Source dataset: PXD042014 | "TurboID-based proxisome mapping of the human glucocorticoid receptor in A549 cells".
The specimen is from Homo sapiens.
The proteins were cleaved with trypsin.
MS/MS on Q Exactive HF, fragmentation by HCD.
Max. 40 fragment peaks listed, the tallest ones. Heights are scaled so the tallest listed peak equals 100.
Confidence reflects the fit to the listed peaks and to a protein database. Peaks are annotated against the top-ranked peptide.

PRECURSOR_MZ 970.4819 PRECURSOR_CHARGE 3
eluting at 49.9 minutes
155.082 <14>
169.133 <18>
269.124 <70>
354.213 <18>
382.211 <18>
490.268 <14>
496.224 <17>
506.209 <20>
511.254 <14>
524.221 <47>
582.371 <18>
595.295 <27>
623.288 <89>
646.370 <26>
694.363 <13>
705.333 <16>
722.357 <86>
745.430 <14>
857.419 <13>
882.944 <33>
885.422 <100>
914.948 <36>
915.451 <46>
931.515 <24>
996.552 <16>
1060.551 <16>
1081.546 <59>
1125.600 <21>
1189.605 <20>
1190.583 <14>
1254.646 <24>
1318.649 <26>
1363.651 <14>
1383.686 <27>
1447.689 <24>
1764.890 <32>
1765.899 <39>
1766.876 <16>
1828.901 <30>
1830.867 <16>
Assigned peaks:
ion	m/z
int. PG	155.082
int. PGN	269.124
int. PGNL	382.211
y4	490.268
a5	496.224
b5-H2O	506.209
int. PGNLE	511.254
b5	524.221
y5-CH4SO	582.371
y9^2+	595.295
b6	623.288
y5	646.370
a7	694.363
b7-NH3	705.333
b7	722.357
y6	745.430
y14-H2O^2+	857.419
y15-CH4SO^2+	882.944
b8	885.422
y15^2+	914.948
y15^2+ M+1	915.451
y7	931.515
y8	1060.551
b10	1081.546
y9-CH4SO	1125.600
y9	1189.605
y10-CH4SO	1254.646
y10	1318.649
y11-CH4SO	1383.686
y11	1447.689
y15-CH4SO	1764.890
y15-CH4SO M+1	1765.899
y15	1828.901
Interpretation: NNASHVVYPVPGNLEEEEWVRPVM[Oxidation]K
Estimated probability: 99%
Runners-up: n/a
Mods: oxidation on M24
Error: +2.1 ppm
Backbone bonds with an ion: 13 of 24
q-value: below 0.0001
From protein: SWI/SNF complex subunit SMARCC2 (SMARCC2, Q8TAQ2)
Species: Homo sapiens
Stretches of unproven order: N1-H5, P9-V10, P11-L14, P22-K25